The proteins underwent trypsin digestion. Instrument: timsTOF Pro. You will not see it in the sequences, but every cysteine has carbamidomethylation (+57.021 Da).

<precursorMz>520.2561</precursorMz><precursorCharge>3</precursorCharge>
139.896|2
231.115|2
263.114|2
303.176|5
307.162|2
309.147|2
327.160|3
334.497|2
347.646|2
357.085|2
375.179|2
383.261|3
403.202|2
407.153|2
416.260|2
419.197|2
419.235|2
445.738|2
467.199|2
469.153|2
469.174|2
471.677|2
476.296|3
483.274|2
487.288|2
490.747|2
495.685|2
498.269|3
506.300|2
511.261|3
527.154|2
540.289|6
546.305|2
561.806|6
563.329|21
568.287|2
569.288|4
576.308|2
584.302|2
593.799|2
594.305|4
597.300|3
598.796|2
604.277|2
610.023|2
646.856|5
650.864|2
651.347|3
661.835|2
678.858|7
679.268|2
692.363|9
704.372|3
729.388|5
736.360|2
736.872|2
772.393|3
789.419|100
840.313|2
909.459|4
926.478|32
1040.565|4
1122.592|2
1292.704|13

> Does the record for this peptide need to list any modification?
Yep: oxidation on M5.

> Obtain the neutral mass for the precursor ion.
The expression (m/z − 1.00728) × 3 evaluates to 1557.746 Da.

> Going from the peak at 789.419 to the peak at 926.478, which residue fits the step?
Measured gap 137.059 versus residue mass 137.059: a match to histidine (H).

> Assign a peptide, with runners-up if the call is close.
SDGLM[Oxidation]LHPEFLQR
Certainty: very high

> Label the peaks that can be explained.
ion	m/z
y2	303.176
y3	416.260
y4-17	546.305
y9-64(2+)	561.806
y4	563.329
b6-64	569.288
y9(2+)	593.799
y11-64(2+)	646.856
y11(2+)	678.858
y5	692.363
y12-64(2+)	704.372
y12(2+)	736.360
y6-17	772.393
y6	789.419
y7-17	909.459
y7	926.478
y9-64	1122.592
y11-64	1292.704

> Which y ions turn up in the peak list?
y2, y3, y4, y5, y6, y7, y9, y11 and y12.

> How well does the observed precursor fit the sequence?
Calculated m/z: 520.2609; error: -9.3 ppm.

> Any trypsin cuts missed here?
There are none.